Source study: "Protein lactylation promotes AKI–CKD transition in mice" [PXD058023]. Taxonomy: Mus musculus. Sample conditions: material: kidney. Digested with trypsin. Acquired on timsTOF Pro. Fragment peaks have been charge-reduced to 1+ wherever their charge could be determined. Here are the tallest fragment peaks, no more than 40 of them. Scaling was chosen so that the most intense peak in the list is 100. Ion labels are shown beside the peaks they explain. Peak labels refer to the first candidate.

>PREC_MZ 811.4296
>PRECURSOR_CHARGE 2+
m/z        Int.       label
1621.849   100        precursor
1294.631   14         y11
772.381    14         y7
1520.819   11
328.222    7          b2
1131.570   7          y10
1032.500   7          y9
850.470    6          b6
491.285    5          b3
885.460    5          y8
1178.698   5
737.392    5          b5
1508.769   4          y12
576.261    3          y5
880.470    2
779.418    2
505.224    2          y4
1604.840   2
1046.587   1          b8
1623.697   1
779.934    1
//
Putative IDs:
1) LK(+86.04)YVM(+15.99)LPVADQDK, 0.90
Modified residues: hydroxyisobutyrylation on K2 and oxidation on M5
Molecular formula: C73H120N16O23S
Precursor mass error: +0.8 ppm
Share of listed intensity explained: 88%
Bonds covered: 8 of 12
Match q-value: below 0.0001
Source protein: Haptoglobin (Hp, Q61646)
Location: 237-249
Protein's organism: Mus musculus
Measured neutral mass: 1620.845 Da
Order not shown by the fragments: P7-V8, D10-K13